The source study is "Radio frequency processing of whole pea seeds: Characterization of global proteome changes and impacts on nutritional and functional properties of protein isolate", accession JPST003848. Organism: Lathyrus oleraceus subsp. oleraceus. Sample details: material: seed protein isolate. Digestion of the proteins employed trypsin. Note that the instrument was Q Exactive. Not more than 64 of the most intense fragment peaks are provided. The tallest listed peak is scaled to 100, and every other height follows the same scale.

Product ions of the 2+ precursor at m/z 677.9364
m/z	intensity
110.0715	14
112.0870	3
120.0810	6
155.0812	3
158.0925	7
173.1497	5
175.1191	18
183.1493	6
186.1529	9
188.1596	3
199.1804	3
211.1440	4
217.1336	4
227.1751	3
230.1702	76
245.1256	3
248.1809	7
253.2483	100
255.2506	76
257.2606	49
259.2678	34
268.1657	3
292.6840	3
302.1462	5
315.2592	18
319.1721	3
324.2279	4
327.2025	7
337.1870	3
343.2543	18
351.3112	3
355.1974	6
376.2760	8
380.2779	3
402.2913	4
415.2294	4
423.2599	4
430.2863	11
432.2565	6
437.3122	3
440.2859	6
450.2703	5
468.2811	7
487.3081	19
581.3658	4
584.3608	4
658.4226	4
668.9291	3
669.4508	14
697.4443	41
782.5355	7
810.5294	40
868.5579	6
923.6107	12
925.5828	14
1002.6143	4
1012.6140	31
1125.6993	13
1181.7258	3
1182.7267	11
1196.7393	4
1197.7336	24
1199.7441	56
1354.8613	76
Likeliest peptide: (tmt)-LSGPILILGSR (confidence 99%)
Modified residues: a TMT 6/10/11-plex tag on the N-terminus
Formula: C59[13C]4H112N15[15N]O16
Precursor mass error: +2.6 ppm
Matched intensity: 48%
Backbone bonds with an ion: 9 of 10
Precursor neutral mass: 1353.858 Da
Residues whose order the peaks leave open: G9-S10
Assignments: {"112.0870": "immonium R-NH3", "158.0925": "y1-NH3", "175.1191": "y1", "230.1702": "whole tag", "245.1256": "y2-NH3", "268.1657": "int(GPI)", "302.1462": "y3-NH3", "315.2592": "a1", "319.1721": "y3", "324.2279": "int(PIL)", "343.2543": "b1", "355.1974": "int(SGPI)", "402.2913": "a2", "415.2294": "y4-NH3", "430.2863": "b2", "432.2565": "y4", "437.3122": "int(PILI)", "487.3081": "b3", "584.3608": "b4", "658.4226": "y6", "668.9291": "prec-H2O 2+", "669.4508": "a5", "697.4443": "b5", "782.5355": "a6", "810.5294": "b6", "868.5579": "y8", "923.6107": "b7", "925.5828": "y9", "1012.6140": "y10", "1354.8613": "prec"}